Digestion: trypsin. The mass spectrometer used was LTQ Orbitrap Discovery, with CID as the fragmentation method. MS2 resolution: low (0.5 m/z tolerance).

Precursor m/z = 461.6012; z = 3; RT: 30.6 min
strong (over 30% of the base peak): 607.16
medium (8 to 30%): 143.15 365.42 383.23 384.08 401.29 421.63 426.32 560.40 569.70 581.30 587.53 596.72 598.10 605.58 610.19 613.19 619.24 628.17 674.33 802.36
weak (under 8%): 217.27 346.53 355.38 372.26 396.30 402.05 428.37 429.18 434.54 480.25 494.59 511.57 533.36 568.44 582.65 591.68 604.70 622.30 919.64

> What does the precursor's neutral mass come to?
Computed: 1381.782 Da. Method: (m/z − 1.00728) × 3.

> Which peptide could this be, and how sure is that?
[Carbamidomethyl]-IFRAEKTYAVK (prob. 85%)

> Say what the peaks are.
480.25: y4
581.30: y5 +T
355.38: y6++ +K
533.36: y9++ +RAE
607.16: y10++ +F
674.33: b5
802.36: b6 +K
569.70: b9++ +TYA
619.24: b10++ +V
560.40: b9-H2O++
143.15: a1

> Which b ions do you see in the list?
b5, b6, b9 and b10.

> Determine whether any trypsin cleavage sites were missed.
2 (after R3 and K6).

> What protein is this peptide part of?
Ryanodine receptor 2 (Ryr2, E9Q401), residues 1087 to 1097.